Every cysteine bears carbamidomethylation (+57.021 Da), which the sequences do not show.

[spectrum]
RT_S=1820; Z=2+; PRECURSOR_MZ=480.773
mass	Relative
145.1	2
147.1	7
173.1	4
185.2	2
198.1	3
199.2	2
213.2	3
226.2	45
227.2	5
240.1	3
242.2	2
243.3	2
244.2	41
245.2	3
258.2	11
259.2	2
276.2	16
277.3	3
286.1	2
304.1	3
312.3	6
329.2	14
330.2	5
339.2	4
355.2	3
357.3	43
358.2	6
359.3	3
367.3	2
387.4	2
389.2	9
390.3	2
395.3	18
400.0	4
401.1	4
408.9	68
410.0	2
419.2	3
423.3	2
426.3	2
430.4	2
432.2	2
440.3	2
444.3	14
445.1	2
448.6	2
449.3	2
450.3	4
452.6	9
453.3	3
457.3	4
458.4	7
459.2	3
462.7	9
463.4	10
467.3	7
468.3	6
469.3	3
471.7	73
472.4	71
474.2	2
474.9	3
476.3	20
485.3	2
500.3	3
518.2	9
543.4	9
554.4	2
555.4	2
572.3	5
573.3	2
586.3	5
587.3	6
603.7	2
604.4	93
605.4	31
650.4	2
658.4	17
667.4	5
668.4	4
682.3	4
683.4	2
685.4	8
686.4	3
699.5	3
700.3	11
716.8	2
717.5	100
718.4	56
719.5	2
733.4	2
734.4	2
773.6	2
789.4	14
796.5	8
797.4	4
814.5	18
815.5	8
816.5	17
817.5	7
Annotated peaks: [(147.1, "y1 +K"), (276.2, "y2 +E"), (389.2, "y3 +I"), (476.3, "y4 +S"), (604.4, "y5 +Q"), (717.5, "y6 +L"), (816.5, "y7 +V"), (408.9, "y7++"), (452.6, "y8++ +S"), (145.1, "b2 +GS"), (244.2, "b3 +V"), (357.3, "b4 +L"), (485.3, "b5 +Q"), (572.3, "b6 +S"), (685.4, "b7 +I"), (814.5, "b8 +E"), (258.2, "y2-H2O"), (458.4, "y4-H2O"), (586.3, "y5-H2O"), (587.3, "y5-NH3"), (699.5, "y6-H2O"), (226.2, "b3-H2O"), (339.2, "b4-H2O"), (467.3, "b5-H2O"), (555.4, "b6-NH3"), (667.4, "b7-H2O"), (796.5, "b8-H2O"), (329.2, "a4"), (471.7, "p-H2O++"), (358.2, "b4 iso1"), (390.3, "y3 iso1"), (573.3, "b6 iso1"), (605.4, "y5 iso1"), (686.4, "b7 iso1"), (718.4, "y6 iso1"), (815.5, "b8 iso1"), (817.5, "y7 iso1")]
Likeliest peptide: GSVLQSIEK
Confidence in the match: 99%
Theoretical neutral mass: 959.5288 Da; Matched intensity: 70%; Neutral mass: 959.531 Da; Stretches of unproven order: none

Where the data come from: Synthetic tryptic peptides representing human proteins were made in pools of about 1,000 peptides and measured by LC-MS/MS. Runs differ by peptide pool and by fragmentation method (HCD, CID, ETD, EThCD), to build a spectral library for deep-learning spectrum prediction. Recorded for this sample: run type: standard; material: synthetic tryptic peptide pool. MS/MS on Orbitrap Fusion ETD, fragmentation by CID. MS2 resolution: low (0.5 m/z tolerance). These are synthetic peptides, not a digest.